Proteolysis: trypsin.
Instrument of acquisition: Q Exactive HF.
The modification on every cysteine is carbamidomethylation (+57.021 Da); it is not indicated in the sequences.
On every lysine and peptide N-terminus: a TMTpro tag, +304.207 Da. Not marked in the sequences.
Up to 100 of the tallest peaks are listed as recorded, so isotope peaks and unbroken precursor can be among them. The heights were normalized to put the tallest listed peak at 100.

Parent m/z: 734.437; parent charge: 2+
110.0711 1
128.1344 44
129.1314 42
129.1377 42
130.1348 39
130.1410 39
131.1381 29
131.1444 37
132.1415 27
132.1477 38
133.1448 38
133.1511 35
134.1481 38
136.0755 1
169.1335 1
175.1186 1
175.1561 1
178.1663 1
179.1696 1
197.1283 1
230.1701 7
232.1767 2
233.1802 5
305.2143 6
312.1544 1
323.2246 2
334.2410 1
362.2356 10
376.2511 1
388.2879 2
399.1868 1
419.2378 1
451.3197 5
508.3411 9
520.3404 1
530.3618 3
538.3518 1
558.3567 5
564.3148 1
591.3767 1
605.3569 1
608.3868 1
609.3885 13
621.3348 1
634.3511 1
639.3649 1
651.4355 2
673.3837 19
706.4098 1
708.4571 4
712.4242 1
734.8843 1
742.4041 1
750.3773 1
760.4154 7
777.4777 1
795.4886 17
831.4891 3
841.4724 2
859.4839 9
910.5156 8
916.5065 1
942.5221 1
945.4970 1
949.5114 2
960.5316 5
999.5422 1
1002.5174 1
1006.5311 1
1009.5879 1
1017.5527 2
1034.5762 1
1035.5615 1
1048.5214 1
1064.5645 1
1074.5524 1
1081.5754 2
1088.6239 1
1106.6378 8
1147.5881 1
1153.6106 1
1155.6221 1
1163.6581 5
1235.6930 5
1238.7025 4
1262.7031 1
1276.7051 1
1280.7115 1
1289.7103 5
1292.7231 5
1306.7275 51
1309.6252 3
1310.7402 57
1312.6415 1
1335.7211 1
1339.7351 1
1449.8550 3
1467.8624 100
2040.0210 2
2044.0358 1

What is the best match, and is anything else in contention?
* GPVDSVTGK (near certain)

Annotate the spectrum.
precursor at 1467.8624, reporter at 128.1344, reporter at 129.1314, reporter at 129.1377, reporter at 130.1410, reporter at 130.1348, reporter at 132.1477, reporter at 133.1448, reporter at 134.1481, reporter at 131.1444, reporter at 133.1511, reporter at 131.1381, reporter at 132.1415, b4 at 673.3837, y5 at 795.4886, y3 at 609.3885, b1 at 362.2356, b6 at 859.4839, y2 at 508.3411, y8 at 1106.6378, y6 at 910.5156, b5 at 760.4154, tag ion at 305.2143, b7 at 960.5316, y1 at 451.3197, b3 at 558.3567, y4 at 708.4571, a6 at 831.4891, a3 at 530.3618, b8 at 1017.5527, b6-18 at 841.4724, b7-18 at 942.5221, b5-18 at 742.4041, int. PVD at 312.1544, a1 at 334.2410, y8-18 at 1088.6239, y5-18 at 777.4777, int. PVDS at 399.1868, y3-18 at 591.3767, b8-18 at 999.5422, y7 at 1009.5879